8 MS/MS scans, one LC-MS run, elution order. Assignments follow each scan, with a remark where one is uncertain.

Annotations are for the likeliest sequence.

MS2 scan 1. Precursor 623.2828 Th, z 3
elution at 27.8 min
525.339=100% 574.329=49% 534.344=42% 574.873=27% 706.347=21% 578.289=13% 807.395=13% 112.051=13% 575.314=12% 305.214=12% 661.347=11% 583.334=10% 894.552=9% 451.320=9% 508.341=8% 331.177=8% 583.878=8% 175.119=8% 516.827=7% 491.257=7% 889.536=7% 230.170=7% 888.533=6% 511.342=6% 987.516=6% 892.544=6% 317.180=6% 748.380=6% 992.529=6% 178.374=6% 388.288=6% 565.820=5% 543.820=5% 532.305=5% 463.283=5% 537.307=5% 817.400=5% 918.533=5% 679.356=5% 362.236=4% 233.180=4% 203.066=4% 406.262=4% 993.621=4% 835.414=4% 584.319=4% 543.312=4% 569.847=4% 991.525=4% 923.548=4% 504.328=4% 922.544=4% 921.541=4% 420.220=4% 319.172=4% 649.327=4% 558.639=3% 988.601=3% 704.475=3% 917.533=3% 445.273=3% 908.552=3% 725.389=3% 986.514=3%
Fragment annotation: 175.119 y(1); 319.172 y(3); 420.220 y(4); 491.257 y(5); 578.289 y(6); 649.327 y(7); 706.347 y(8); 807.395 y(9); 406.262 b(1); 463.283 b(2); 445.273 b(2)-H2O; 532.305 b(3)-H3PO4; 661.347 b(4)-H3PO4; 748.380 b(5)-H3PO4; 835.414 b(6)-H3PO4; 305.214 tag ion
Best match: (tmtpro)-TGS(ph)ESSQTGASATSGR
Posterior probability: 45%
Also possible: (tmtpro)-TGSES(ph)SQTGASATSGR (40%); (tmtpro)-TGSESS(ph)QTGASATSGR (10%)

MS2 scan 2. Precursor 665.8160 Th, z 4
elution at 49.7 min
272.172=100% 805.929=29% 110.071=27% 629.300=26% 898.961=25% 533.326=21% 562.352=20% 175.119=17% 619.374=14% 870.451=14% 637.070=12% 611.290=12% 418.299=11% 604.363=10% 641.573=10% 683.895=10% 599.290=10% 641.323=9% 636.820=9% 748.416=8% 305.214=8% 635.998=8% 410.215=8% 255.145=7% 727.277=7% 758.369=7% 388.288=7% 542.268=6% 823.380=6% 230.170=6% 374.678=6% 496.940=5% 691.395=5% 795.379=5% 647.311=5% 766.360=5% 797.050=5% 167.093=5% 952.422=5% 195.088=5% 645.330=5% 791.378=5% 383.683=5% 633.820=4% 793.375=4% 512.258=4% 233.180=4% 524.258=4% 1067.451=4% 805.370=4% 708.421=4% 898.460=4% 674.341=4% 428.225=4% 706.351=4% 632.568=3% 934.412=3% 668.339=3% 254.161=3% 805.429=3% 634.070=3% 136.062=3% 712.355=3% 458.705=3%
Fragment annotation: 175.119 y(1); 272.172 y(2); 727.277 y(6); 418.299 b(1); 533.326 b(2); 604.363 b(3); 691.395 b(4); 562.352 b(5)^2+; 619.374 b(6)^2+; 683.895 b(7)^2+; 748.416 b(8)^2+; 805.929 b(9)^2+; 870.451 b(10)^2+; 898.961 b(11)^2+; 645.330 b(12)^3+; 674.341 b(13)^3+; 712.355 b(14)^3+; 254.161 y(2)-H2O; 255.145 y(2)-NH3; 428.225 y(4)-H3PO4; 542.268 y(5)-H3PO4; 629.300 y(6)-H3PO4; 766.360 y(7)-H3PO4; 383.683 y(7)-H3PO4^2+; 823.380 y(8)-H3PO4; 952.422 y(9)-H3PO4; 1067.451 y(10)-H3PO4; 641.323 precursor-H3PO4^4+; 167.093 GH-CO internal; 195.088 GH internal; 110.071 immonium H; 305.214 tag ion; 641.573 precursor-H3PO4^4+ M+1
Best match: (tmtpro)-IDASK(tmtpro)NEEDEGHSNSS(ph)PR
Posterior probability: 95%
Bonds covered: 16 of 17

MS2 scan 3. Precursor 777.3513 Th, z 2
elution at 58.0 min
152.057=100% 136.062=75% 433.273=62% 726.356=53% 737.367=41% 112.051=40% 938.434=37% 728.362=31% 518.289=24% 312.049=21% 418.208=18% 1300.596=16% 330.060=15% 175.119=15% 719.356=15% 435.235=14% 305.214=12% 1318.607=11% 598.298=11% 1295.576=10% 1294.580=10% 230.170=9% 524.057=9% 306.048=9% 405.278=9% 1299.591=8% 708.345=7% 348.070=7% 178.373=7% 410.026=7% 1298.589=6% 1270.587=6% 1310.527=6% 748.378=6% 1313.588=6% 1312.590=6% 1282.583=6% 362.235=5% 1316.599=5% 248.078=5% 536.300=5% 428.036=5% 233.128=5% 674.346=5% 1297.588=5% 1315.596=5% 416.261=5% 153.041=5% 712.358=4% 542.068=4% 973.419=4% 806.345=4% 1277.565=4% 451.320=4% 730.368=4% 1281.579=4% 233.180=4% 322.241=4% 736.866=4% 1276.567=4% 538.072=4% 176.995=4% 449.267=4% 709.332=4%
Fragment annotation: 175.119 y(1); 435.235 y(3); 598.298 y(4); 726.356 y(5); 938.434 y(7); 362.235 b(1); 449.267 b(2); 418.208 y(3)-NH3; 709.332 y(5)-NH3; 518.289 b(3)-H3PO4; 730.368 b(5)-H3PO4; 728.362 precursor-H3PO4^2+; 305.214 tag ion
Best match: (tmtpro)-GSS(ph)PDQYPYR
Posterior probability: 99%
Bonds covered: 7 of 9

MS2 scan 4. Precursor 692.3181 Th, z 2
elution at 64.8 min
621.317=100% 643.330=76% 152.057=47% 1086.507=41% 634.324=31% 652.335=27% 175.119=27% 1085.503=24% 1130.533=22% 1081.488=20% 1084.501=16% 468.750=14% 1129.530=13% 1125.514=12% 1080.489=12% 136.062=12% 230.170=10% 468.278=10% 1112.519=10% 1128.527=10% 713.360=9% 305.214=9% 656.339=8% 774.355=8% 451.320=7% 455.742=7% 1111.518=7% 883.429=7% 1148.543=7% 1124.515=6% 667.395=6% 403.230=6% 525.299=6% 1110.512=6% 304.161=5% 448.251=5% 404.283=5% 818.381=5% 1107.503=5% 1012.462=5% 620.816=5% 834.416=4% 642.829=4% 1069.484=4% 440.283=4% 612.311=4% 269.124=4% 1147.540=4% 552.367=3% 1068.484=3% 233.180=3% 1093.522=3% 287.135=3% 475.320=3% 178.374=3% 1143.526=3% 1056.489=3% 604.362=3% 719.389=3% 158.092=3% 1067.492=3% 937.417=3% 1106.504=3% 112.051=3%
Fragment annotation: 175.119 y(1); 304.161 y(2); 403.230 y(3); 468.278 b(1); 525.299 b(2); 656.339 b(3); 713.360 b(4); 158.092 y(1)-NH3; 287.135 y(2)-NH3; 818.381 y(8)-H3PO4; 883.429 b(6)-H3PO4; 440.283 a(1); 643.330 precursor-H3PO4^2+; 305.214 tag ion
Best match: (tmtpro)-YGMGTS(ph)VER
Posterior probability: 70%
Also possible: (tmtpro)-YGMGT(ph)SVER (25%)

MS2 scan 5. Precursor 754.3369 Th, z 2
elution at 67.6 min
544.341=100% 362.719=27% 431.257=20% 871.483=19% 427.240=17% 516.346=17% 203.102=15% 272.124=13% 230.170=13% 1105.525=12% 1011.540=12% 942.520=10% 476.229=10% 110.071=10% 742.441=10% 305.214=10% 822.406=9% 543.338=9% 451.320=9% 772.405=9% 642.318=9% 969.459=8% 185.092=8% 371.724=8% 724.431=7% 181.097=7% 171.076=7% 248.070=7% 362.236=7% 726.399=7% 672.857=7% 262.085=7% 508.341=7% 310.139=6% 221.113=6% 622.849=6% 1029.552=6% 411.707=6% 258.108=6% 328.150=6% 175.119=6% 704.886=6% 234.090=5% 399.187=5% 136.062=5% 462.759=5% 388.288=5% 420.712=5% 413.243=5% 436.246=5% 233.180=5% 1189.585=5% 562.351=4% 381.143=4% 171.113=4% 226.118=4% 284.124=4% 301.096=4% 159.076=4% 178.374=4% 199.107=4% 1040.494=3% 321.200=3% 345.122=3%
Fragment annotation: 221.113 y(2); 381.143 y(3); 362.236 b(1); 642.318 b(3); 969.459 b(6); 1040.494 b(7); 203.102 y(2)-H2O; 431.257 b(2)-H3PO4; 544.341 b(3)-H3PO4; 742.441 b(5)-H3PO4; 822.406 b(5)-H2O; 871.483 b(6)-H3PO4; 942.520 b(7)-H3PO4; 1029.552 b(8)-H3PO4; 1189.585 b(9)-H3PO4; 310.139 PTE-H2O internal; 328.150 PTE internal; 399.187 PTEA internal; 305.214 tag ion
Best match: (tmtpro)-GS(ph)LPTEASC(cam)TT
Posterior probability: 99%
Bonds covered: 6 of 10

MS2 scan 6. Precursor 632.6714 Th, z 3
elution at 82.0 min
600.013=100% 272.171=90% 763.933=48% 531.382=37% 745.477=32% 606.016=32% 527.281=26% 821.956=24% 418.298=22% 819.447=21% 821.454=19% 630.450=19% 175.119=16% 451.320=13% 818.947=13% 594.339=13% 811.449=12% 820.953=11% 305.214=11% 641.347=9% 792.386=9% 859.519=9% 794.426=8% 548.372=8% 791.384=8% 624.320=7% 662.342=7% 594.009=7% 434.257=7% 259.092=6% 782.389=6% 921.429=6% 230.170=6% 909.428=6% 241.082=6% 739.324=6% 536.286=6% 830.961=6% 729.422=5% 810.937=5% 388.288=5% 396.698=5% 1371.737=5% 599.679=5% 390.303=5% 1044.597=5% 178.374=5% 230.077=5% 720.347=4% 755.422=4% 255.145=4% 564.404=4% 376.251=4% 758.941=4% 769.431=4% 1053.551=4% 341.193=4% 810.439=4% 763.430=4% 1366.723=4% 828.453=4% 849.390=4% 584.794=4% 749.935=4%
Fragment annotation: 175.119 y(1); 272.171 y(2); 739.324 y(6); 909.428 y(8); 418.298 b(1); 531.382 b(2); 630.450 b(3); 745.477 b(4); 859.519 b(5); 1044.597 b(7); 729.422 b(11)^2+; 255.145 y(2)-NH3; 341.193 y(3)-H3PO4; 641.347 y(6)-H3PO4; 811.449 y(8)-H3PO4; 1053.551 y(10)-H3PO4; 527.281 y(10)-H3PO4^2+; 584.794 y(11)-H3PO4^2+; 763.933 b(12)-H3PO4^2+; 390.303 a(1); 600.013 precursor-H3PO4^3+; 230.077 DN internal; 305.214 tag ion
Best match: (tmtpro)-LLVDNQGLSGRS(ph)PR
Posterior probability: 99%
Bonds covered: 11 of 13

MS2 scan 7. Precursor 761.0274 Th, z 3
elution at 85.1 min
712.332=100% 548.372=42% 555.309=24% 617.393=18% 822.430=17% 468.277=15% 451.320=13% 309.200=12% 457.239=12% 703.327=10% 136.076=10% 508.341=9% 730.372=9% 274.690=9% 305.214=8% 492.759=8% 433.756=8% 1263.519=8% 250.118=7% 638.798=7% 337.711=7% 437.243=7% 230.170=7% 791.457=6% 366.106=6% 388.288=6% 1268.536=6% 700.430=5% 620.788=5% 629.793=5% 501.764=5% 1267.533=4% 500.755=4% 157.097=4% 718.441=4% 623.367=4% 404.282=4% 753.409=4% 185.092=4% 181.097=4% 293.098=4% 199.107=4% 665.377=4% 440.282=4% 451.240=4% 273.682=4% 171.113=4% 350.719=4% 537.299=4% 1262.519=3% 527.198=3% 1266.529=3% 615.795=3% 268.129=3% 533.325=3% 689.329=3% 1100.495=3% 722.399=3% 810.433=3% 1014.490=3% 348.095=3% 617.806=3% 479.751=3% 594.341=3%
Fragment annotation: 451.320 y(1); 548.372 y(2); 274.690 y(2)^2+; 457.239 y(5)^2+; 500.755 y(6)^2+; 468.277 b(1); 555.309 b(2); 753.409 b(4); 617.393 y(3)-H3PO4; 309.200 y(3)-H3PO4^2+; 718.441 y(4)-H3PO4; 537.299 b(2)-H2O; 822.430 b(5)-H3PO4; 1100.495 b(7)-H2O; 440.282 a(1); 348.095 PTS(ph)-H2O internal; 366.106 PTS(ph) internal; 136.076 immonium Y; 305.214 tag ion
Best match: (tmtpro)-YSPTS(ph)PTYSPTS(ph)PK(tmtpro)
Posterior probability: 90%
Bonds covered: 7 of 13

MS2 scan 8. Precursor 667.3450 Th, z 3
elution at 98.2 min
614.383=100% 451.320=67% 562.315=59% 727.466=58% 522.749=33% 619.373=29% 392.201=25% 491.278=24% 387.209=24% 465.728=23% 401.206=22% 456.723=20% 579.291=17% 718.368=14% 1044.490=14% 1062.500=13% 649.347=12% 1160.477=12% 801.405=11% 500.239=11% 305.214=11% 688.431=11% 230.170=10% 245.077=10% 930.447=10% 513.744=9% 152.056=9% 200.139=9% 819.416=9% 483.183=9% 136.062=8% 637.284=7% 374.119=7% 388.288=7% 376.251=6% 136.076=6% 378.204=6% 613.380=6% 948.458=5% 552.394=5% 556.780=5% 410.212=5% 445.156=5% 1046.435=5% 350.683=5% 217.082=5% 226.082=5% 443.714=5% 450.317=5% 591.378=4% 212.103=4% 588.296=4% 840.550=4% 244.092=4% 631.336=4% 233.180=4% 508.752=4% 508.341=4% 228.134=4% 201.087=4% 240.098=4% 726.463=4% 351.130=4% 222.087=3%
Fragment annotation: 451.320 y(1); 614.383 y(2); 727.466 y(3); 840.550 y(4); 376.251 b(1); 491.278 b(2); 562.315 b(3); 649.347 b(4); 1046.435 b(7); 1160.477 b(8); 631.336 b(4)-H2O; 718.368 b(5)-H3PO4; 819.416 b(6)-H3PO4; 948.458 b(7)-H3PO4; 1062.500 b(8)-H3PO4; 200.139 NI-CO internal; 226.082 EN-H2O internal; 228.134 NI internal; 244.092 EN internal; 136.076 immonium Y; 305.214 tag ion
Best match: (tmtpro)-ADASS(ph)TENILYK(tmtpro)
Posterior probability: 80%
Also possible: (tmtpro)-ADASST(ph)ENILYK(tmtpro) (20%)

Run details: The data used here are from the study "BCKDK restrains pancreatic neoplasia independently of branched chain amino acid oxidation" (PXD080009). Biological source: Mus musculus. Experimental condition: material: pancreas tissue; extract: phosphopeptide enrichment (Fe-NTA). The digest was prepared with trypsin. Note that the data were acquired on Orbitrap Fusion Lumos with HCD fragmentation.